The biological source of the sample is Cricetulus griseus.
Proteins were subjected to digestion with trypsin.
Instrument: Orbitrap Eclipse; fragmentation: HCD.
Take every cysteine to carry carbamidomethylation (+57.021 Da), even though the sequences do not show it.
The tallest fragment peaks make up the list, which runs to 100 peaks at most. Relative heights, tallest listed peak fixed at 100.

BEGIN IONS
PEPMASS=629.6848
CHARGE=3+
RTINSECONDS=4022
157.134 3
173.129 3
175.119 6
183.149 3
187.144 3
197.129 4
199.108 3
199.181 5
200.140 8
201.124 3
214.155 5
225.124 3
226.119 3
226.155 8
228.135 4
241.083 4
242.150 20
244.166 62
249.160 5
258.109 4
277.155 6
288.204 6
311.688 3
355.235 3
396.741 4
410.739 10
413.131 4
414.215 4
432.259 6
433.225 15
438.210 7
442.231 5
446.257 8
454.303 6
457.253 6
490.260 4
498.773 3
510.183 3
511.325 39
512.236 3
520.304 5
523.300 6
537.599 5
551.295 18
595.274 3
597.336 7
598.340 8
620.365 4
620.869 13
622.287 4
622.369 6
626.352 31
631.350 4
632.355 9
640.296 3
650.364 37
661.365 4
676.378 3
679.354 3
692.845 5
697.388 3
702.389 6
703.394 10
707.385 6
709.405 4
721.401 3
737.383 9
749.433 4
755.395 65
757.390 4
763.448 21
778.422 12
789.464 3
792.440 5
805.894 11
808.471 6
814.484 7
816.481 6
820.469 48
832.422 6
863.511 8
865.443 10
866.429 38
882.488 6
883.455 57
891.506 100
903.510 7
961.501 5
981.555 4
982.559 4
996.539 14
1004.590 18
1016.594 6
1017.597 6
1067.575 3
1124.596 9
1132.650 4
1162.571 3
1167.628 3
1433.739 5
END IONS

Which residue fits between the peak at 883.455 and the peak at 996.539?
The difference is 113.084, which corresponds to leucine or isoleucine (L/I), residue mass 113.084.

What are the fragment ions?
{"244.166": "y2 +PK", "454.303": "y4 +PL", "511.325": "y5 +G", "626.352": "y6 +D", "755.395": "y7 +E", "883.455": "y8 +Q", "442.231": "y8^2", "996.539": "y9 +L", "498.773": "y9^2", "1067.575": "y10 +A", "1124.596": "y11 +G", "438.210": "b5", "551.295": "b6 +L", "650.364": "b7 +V", "763.448": "b8 +L", "820.469": "b9 +G", "410.739": "b9^2", "891.506": "b10 +A", "446.257": "b10^2", "1004.590": "b11 +L", "1132.650": "b12 +Q", "631.350": "b13^2 +E", "1433.739": "b15 +DG", "226.155": "y2-H2O", "737.383": "y7-H2O", "865.443": "y8-H2O", "866.429": "y8-NH3", "433.225": "y8-H2O^2", "490.260": "y9-NH3^2", "226.119": "b3-H2O", "632.355": "b7-H2O", "757.390": "b16-NH3^2", "523.300": "a6", "622.369": "a7", "863.511": "a10", "214.155": "LQ-CO internal", "242.150": "LQ internal", "258.109": "QE internal", "355.235": "LGAL internal"}

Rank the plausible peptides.
AATHGLVLGALQEDGPLPK (prob. 0.99)

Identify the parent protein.
Putative UPF0420 protein C16orf58 like protein (Rusf1, A0A061IGM1), residues 379 to 397; it is shared, with other genes numbering 3.